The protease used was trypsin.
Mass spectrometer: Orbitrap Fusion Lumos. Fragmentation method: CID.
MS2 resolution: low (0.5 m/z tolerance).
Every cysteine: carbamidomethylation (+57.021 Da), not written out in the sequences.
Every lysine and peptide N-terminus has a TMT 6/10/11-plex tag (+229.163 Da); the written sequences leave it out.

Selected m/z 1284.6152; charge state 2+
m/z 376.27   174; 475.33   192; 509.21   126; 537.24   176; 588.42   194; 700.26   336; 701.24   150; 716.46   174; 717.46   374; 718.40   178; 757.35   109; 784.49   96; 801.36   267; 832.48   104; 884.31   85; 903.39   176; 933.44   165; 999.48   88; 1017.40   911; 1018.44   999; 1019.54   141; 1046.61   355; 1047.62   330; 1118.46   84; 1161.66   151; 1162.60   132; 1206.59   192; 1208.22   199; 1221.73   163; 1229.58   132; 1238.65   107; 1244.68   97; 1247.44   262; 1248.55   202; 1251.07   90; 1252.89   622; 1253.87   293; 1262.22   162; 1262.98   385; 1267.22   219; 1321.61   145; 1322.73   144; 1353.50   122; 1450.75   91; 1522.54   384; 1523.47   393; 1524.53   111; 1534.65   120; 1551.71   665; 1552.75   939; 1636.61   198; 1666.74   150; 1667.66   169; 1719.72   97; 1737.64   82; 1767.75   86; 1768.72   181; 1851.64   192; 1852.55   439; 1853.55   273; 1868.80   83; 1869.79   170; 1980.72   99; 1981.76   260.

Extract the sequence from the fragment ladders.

The uncharged mass of the precursor at m/z 1284.6152 (2+) is 2567.216 Da.

In the y series, reading runs from the C-terminus and begins at water plus a proton (19.018):
y1 376.27: +357.25 = K(+229.16)
y2 475.33: +99.06 = V
y3 588.42: +113.09 = L/I
y4 717.46: +129.04 = E
y5 832.48: +115.02 = D
y6 933.44: +100.96 = T
y7 1046.61: +113.17 = L/I
y8 1161.66: +115.05 = D
y9 1321.61: +159.95 = C(+57.02)
y10 1450.75: +129.14 = E
y11 1551.71: +100.96 = T
y12 1666.74: +115.03 = D
y13 1767.75: +101.01 = T
y14 1868.80: +101.05 = T
The gap from the last y ion to the whole peptide (MH+) is 699.42, which corresponds to a gap (could be K(+229.16) + L/I, after taking off the terminal +229.16, in either order)

Take a proton (1.007) as the start and read the b series from the N-terminus:
b2 537.24: +536.23 = a gap (could be C(+57.02) + F, or C(+57.02) + M(+15.99), after taking off the terminal +229.16, in either order)
b3 700.26: +163.02 = Y
b4 801.36: +101.10 = T
b6 1017.40: +216.04 = a gap (could be D + T, or E + S, in either order)
b7 1118.46: +101.06 = T
b8 1247.44: +128.98 = E
b10 1522.54: +275.10 = a gap (could be C(+57.02) + D, or F + Q, or M(+15.99) + Q, in either order)
b(n) 1851.64: +329.10 = a gap, left open
b(n) 1980.72: +129.08 = E
MH+ minus water minus the last b ion: 569.49 = a gap, left open

Reading, N- to C-terminus: <536.23>YTTDTECDLTDELVK (unresolved stretches are given as masses). L is written for L/I.

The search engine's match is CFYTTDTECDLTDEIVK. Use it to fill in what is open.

536.23: [TMT6plex]-C[Carbamidomethyl]F, 536.262 by calculation
Peptide mass: 2567.218 Da (calculated).

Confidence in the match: very strong, 99%
Fragment assignments: b6 at 1017.40; y11 at 1551.71; b10 iso1 at 1523.47; b10 at 1522.54; y4 at 717.46; y7 at 1046.61; b3 at 700.26; b4 at 801.36; b8 at 1247.44; b8 iso1 at 1248.55; y3 at 588.42; y2 at 475.33; b13 at 1851.64; y4 iso1 at 718.40; b2 at 537.24; y1 at 376.27; y12 iso1 at 1667.66; y6 at 933.44; y8 at 1161.66; b3 iso1 at 701.24; y12 at 1666.74; y9 at 1321.61; y9 iso1 at 1322.73; y8 iso1 at 1162.60; b8-H2O at 1229.58; a2 at 509.21; y11-NH3 at 1534.65; y5 at 832.48; b14 at 1980.72; y10 at 1450.75; b6-H2O at 999.48; y13 at 1767.75; b5-H2O or y13++ at 884.31; b7 at 1118.46; y14 at 1868.80